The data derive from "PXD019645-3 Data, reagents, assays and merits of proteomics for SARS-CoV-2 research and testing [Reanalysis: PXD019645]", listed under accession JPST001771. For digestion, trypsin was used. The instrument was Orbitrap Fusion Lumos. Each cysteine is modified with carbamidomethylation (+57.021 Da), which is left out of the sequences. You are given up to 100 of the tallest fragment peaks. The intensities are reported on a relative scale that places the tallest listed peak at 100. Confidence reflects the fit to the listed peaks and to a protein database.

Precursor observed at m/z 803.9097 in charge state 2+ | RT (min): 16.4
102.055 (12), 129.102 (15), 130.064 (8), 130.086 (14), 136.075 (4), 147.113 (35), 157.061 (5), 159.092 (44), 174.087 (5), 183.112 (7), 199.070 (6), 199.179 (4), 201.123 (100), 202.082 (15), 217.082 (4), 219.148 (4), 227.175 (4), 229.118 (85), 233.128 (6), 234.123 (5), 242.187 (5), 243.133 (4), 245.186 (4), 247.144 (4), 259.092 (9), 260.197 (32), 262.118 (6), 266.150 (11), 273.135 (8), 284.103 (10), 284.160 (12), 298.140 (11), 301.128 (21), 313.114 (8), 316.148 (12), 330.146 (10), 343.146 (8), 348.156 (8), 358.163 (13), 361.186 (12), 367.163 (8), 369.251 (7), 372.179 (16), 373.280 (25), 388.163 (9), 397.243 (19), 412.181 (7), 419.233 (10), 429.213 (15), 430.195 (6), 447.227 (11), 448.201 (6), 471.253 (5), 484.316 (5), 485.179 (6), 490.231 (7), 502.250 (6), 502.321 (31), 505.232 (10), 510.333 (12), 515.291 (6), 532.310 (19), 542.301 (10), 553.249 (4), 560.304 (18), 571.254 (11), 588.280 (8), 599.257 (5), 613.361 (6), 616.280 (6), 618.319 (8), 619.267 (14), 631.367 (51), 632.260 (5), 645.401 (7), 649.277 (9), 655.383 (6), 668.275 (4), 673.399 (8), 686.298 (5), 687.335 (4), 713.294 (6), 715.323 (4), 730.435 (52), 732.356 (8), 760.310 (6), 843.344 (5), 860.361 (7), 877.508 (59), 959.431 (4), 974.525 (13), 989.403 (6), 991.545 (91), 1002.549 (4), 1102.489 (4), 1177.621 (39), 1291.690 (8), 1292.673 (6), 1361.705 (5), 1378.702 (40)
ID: VESNWNFVEELLK (confidence 0.99)
Mods: none
Precursor mass error: +0.6 ppm
Bonds covered: 11 of 12
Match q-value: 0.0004
Precursor neutral mass: 1605.805 Da
Fragment ions: 147.113: y1, 260.197: y2, 373.280: y3, 502.321: y4, 631.367: y5, 730.435: y6, 877.508: y7, 991.545: y8, 1177.621: y9, 1378.702: y11, 229.118: b2, 316.148: b3, 430.195: b4, 616.280: b5, 129.102: y1-H2O, 130.086: y1-NH3, 242.187: y2-H2O, 484.316: y4-H2O, 613.361: y5-H2O, 974.525: y8-NH3, 298.140: b3-H2O, 412.181: b4-H2O, 713.294: b6-NH3, 860.361: b7-NH3, 959.431: b8-NH3, 201.123: a2, 588.280: a5, 174.087: int SN-CO, 199.070: int ES-H2O, 199.179: int LL-CO, 202.082: int SN, 217.082: int ES, 219.148: int FV-CO, 227.175: int LL, 234.123: int NF-CO, 243.133: int EL, 247.144: int FV, 259.092: int EE, 262.118: int NF, 273.135: int NW-CO, 301.128: int NW, 358.163: int VEE, 361.186: int NFV, 372.179: int EEL, 388.163: int SNW, 448.201: int WNF, 490.231: int NFVE, 505.232: int FVEE, 102.055: E immonium, 159.092: W immonium